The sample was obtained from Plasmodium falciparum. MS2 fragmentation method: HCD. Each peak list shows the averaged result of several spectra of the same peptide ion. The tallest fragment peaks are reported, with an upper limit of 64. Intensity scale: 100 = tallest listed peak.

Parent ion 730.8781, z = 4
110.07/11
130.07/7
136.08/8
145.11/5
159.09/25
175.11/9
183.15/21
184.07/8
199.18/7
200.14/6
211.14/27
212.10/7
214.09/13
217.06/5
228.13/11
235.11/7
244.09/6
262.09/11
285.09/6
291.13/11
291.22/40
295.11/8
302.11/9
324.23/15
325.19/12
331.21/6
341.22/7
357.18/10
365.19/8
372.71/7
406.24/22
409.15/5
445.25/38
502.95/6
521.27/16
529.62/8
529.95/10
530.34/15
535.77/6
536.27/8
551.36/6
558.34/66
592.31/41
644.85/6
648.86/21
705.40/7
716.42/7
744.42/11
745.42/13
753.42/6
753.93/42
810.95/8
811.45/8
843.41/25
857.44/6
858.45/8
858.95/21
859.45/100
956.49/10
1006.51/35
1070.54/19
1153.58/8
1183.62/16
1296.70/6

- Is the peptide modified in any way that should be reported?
  Yes. To report: an iTRAQ 4-plex tag on the N-terminus, oxidation on M9 and an iTRAQ 4-plex tag on K22.

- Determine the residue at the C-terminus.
  K, that is, lysine.

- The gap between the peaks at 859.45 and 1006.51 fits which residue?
  They sit 147.06 apart, and that matches phenylalanine (F) (residue mass 147.07).

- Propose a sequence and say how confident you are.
  (+144.10)-SVNLWDFFM(+15.99)NPLLLNINHADDK(+144.10), probability 99%

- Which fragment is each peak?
  110.07 = immonium H; 145.11 = whole tag; 159.09 = immonium W; 183.15 = PL-CO internal; 200.14 = NL-CO internal; 211.14 = PL internal; 212.10 = NP internal; 228.13 = NL internal; 262.09 = M(+15.99)N internal; 291.22 = y1; 295.11 = FM(+15.99) internal; 302.11 = WD internal; 324.23 = PLL internal; 325.19 = NPL internal; 331.21 = b2; 341.22 = LLN internal; 365.19 = y5²⁺; 406.24 = y2; 409.15 = FM(+15.99)N internal; 445.25 = b3; 502.95 = y12³⁺; 521.27 = y3; 530.34 = a4; 535.77 = y8²⁺; 551.36 = PLLLN internal; 558.34 = b4; 592.31 = y4; 648.86 = y10²⁺; 705.40 = y11²⁺; 716.42 = a5; 744.42 = b5; 745.42 = y12-NH3²⁺; 753.93 = y12²⁺; 810.95 = y13²⁺; 811.45 = y13²⁺ iso1; 843.41 = y6; 859.45 = b6; 956.49 = y7; 1006.51 = b7; 1070.54 = y8; 1153.58 = b8; 1183.62 = y9; 1296.70 = y10

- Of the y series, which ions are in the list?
  y1, y2, y3, y4, y5, y6, y7, y8, y9, y10, y11, y12 and y13.

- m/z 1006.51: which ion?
  m/z 1006.51 is identified as b7, representing the first 7 residues (SVNLWDF), charge 1+.

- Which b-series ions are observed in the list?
  b2, b3, b4, b5, b6, b7 and b8.